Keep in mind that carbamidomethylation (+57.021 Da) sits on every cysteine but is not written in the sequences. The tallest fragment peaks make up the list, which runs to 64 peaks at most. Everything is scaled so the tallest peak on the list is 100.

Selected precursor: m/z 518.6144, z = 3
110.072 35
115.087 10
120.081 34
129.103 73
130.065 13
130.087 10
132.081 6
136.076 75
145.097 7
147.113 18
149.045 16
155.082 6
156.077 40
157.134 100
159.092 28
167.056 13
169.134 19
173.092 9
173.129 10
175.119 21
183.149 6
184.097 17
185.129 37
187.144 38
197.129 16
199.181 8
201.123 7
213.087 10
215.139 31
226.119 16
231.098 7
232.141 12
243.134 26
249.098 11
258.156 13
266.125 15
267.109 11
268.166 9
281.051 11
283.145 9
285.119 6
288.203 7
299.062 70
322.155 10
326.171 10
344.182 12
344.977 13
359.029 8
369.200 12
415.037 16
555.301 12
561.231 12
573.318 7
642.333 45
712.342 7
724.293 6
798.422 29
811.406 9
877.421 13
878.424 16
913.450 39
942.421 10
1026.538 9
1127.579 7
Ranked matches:
1. AILETIDGVSSVHGR (firm, 99%)
PTMs: none
Explained intensity: 31%
Cleavages seen: 10 of 14
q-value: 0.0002
Measured neutral mass: 1552.821 Da
Order taken from the database: A1-I2, L3-E4, G8-V9, S11-V12
Labelled peaks:
110.072 35 H immonium
115.087 10 n/a
120.081 34 n/a
129.103 73 n/a
130.065 13 n/a
130.087 10 n/a
132.081 6 n/a
136.076 75 n/a
145.097 7 n/a
147.113 18 n/a
149.045 16 n/a
155.082 6 n/a
156.077 40 n/a
157.134 100 a2
159.092 28 n/a
167.056 13 n/a
169.134 19 n/a
173.092 9 n/a
173.129 10 n/a
175.119 21 y1
183.149 6 n/a
184.097 17 n/a
185.129 37 b2
187.144 38 n/a
197.129 16 n/a
199.181 8 n/a
201.123 7 n/a
213.087 10 n/a
215.139 31 n/a
226.119 16 n/a
231.098 7 n/a
232.141 12 y2
243.134 26 n/a
249.098 11 n/a
258.156 13 n/a
266.125 15 n/a
267.109 11 n/a
268.166 9 n/a
281.051 11 n/a
283.145 9 n/a
285.119 6 n/a
288.203 7 n/a
299.062 70 n/a
322.155 10 n/a
326.171 10 int LET-H2O
344.182 12 int LET
344.977 13 n/a
359.029 8 n/a
369.200 12 y3
415.037 16 n/a
555.301 12 y5
561.231 12 n/a
573.318 7 n/a
642.333 45 y6
712.342 7 n/a
724.293 6 n/a
798.422 29 y8
811.406 9 n/a
877.421 13 n/a
878.424 16 n/a
913.450 39 y9
942.421 10 n/a
1026.538 9 y10
1127.579 7 y11

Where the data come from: The protease here was trypsin. Source instrument: Q Exactive.